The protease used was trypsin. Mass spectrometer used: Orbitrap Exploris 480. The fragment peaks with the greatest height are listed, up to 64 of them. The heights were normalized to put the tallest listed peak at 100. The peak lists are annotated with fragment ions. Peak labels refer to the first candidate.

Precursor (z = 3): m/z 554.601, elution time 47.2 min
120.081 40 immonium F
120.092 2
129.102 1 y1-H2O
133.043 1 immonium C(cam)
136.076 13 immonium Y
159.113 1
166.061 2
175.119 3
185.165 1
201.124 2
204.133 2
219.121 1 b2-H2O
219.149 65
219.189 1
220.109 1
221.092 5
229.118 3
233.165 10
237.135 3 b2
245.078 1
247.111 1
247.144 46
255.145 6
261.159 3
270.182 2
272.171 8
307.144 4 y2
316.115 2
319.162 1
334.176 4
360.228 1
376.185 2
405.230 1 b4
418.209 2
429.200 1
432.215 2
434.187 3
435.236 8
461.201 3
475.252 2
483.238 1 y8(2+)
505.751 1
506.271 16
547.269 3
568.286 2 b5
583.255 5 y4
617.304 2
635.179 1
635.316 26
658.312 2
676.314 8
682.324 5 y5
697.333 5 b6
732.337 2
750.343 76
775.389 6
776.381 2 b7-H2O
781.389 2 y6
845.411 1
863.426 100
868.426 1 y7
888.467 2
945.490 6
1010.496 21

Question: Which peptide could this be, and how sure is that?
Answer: VHPAYEPSVVFEC(+57.02)K, 0.99
Apparently also in the isolation window: YGLVEIDDGK, 2+, precursor 554.78. Ions: y2 204.133, b2 221.092, y3 319.162, b3 334.176, y4 434.187, y5 547.269, y6 676.314, y7 775.389, y8 888.467, y9 945.490